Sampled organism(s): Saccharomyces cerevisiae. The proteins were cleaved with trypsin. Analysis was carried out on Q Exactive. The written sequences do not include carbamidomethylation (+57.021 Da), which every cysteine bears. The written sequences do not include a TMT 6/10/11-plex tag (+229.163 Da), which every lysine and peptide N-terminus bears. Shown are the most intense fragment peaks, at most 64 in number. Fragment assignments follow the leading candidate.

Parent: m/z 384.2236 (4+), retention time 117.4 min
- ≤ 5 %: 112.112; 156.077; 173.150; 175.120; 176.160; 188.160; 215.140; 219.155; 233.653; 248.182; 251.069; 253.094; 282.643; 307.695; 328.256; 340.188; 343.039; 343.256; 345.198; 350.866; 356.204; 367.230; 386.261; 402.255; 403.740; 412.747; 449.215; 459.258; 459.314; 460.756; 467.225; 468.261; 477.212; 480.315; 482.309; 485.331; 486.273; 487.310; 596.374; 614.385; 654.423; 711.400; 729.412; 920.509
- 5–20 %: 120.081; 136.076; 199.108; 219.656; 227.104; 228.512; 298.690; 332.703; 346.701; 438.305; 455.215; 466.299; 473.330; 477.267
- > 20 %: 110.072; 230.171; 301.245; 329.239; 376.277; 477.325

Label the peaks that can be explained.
{"376.277": "y1", "477.325": "y2", "614.385": "y3", "307.695": "y3^2", "729.412": "y4", "486.273": "y6^2", "329.239": "b1", "466.299": "b2", "233.653": "b2^2", "346.701": "b4^2", "920.509": "b6", "460.756": "b6^2", "459.314": "y2-18", "596.374": "y3-18", "298.690": "y3-18^2", "711.400": "y4-18", "356.204": "y4-18^2", "412.747": "y5-18^2", "477.267": "y6-18^2", "301.245": "a1", "438.305": "a2", "199.108": "internal PE-28", "227.104": "internal PE", "253.094": "internal DH", "340.188": "internal PEI", "455.215": "internal PEID", "467.225": "internal IDHT", "110.072": "imm(H)", "230.171": "tag ion"}

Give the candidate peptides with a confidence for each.
VHPEIDHTK (prob. 0.99)

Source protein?
Threonine dehydratase, mitochondrial (ILV1, P00927), residues 353 to 361.